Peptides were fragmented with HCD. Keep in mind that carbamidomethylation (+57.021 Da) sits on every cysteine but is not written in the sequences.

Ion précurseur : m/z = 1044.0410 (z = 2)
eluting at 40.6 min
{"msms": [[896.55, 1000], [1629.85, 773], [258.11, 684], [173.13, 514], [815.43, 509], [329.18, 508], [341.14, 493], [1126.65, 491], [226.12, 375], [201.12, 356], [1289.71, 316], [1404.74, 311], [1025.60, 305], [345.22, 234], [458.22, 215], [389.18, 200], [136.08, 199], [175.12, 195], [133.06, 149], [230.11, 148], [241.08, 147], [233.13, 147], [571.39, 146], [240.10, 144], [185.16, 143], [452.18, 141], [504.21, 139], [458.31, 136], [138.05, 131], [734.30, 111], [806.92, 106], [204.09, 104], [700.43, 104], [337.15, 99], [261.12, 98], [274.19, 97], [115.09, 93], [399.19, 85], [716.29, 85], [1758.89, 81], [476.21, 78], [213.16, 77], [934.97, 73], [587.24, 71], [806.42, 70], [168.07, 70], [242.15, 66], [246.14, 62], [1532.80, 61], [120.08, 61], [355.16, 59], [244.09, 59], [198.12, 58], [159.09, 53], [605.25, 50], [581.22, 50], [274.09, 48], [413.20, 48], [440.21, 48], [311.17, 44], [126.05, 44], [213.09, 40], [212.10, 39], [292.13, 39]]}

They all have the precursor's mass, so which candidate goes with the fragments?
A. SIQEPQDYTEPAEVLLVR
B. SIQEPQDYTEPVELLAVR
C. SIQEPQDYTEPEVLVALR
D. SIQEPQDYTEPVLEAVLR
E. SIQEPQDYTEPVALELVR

Answer: B
b and y ions that find a matching peak: 14 for A, 18 for B, 15 for C, 15 for D and 15 for E.

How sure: secure
Assignments: imm(Y) (136.08), a2 (173.13), y1 (175.12), internal PQ-28 (198.12), b2 (201.12), internal PQ (226.12), internal QE-28 (230.11), internal QE-18 (240.10), internal IQ (242.15), internal QD (244.09), internal QE (258.11), y2 (274.19), b3-18 (311.17), b3 (329.18), internal QEP-18 (337.15), internal PQD (341.14), y3 (345.22), internal QEP (355.16), b4-18 (440.21), b4 (458.22), y4 (458.31), internal PQDY (504.21), y5 (571.39), internal PQDYT (605.25), y6 (700.43), internal PQDYTE (734.30), y14-18(2+) (806.42), y14-17(2+) (806.92), y14(2+) (815.43), y8 (896.55), y16-18(2+) (934.97), y9 (1025.60), y10 (1126.65), y11 (1289.71), y12 (1404.74), y13 (1532.80), y14 (1629.85), y15 (1758.89)